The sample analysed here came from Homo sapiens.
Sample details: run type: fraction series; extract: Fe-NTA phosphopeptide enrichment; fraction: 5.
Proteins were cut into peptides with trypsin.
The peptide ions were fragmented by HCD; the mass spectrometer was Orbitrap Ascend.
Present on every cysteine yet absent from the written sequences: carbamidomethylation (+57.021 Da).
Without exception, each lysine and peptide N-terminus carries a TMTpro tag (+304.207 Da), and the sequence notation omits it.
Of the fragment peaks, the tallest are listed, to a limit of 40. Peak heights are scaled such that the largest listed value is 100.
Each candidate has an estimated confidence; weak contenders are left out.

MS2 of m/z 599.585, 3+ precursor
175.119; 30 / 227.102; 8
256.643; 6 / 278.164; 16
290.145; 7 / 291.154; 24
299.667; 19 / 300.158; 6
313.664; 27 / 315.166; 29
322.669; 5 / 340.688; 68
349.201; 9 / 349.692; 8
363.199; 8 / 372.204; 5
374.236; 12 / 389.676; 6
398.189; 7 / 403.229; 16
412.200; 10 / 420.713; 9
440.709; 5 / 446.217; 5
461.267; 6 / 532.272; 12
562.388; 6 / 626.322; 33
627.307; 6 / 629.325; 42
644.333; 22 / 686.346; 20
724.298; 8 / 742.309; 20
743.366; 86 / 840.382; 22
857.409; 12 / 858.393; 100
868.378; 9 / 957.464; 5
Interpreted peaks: 175.119 (y1) | 227.102 (internal PE) | 290.145 (y2) | 315.166 (y5(2+)) | 403.229 (y3) | 461.267 (b2-H3PO4) | 532.272 (y4) | 629.325 (y5) | 686.346 (y6) | 742.309 (b4-H3PO4) | 743.366 (y7) | 840.382 (y8-H2O) | 858.393 (y8) | 957.464 (y9)
Peptide call: S[Phospho]SS[Phospho]NVN[Deamidated]GGPELDR
Confidence: probable, 90%
Mods: phosphorylation on S1, phosphorylation on S3 and deamidation on N6
Formula: C60[13C]7H112N18[15N]2O33P2
Share of listed intensity explained: 54%
Bond coverage: 9 of 12
Protein: Serine/threonine-protein kinase DCLK2 (DCLK2, Q8N568)
Measured neutral mass: 1795.733 Da